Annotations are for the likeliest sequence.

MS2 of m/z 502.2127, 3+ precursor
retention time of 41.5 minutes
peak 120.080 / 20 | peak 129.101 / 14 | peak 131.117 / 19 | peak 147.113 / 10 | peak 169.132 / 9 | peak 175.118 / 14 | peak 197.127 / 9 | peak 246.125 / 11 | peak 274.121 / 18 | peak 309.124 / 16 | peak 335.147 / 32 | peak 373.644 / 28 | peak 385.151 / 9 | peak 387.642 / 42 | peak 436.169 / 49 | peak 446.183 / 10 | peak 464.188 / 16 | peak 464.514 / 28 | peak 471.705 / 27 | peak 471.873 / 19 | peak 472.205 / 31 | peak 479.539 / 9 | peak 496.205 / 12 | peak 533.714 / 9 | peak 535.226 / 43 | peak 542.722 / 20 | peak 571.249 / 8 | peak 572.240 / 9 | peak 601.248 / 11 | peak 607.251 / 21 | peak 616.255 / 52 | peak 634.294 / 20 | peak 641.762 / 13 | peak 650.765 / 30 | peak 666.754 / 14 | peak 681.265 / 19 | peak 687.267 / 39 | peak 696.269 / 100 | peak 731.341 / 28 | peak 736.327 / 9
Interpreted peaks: 175.12 [y_1+], 335.15 [y_2+], 464.19 [y_3+], 535.23 [y_4+], 634.29 [y_5+], 731.34 [y_6+], 542.72 [y_9++], 616.26 [y_10++], 696.27 [y_11++], 464.51 [y_11+++], 274.12 [b_2+], 446.18 [y_3-H2O+], 533.71 [y_9-H2O++], 607.25 [y_10-H2O++], 687.27 [y_11-H2O++], 246.13 [a_2+], 496.21 [precursor-H2O+++], 169.13 [internal-PV-CO], 197.13 [internal-PV], 120.08 [F immonium]
Call: IC[+57.0215]FSVEPVAEC[+57.0215]R + a calcium ion in place of two protons (+37.947 Da) (site open)
Reliability: 0.90
Precursor neutral mass: 1503.616 Da

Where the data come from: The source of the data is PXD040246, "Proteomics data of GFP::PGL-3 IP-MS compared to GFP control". The analysed material came from Caenorhabditis elegans. Sample details: material: embryos; treatment: heat stress (26 °C); extract: GFP-Trap immunoprecipitation. The digesting enzyme was trypsin. The peptide ions were fragmented by HCD; the mass spectrometer was Orbitrap Exploris 480.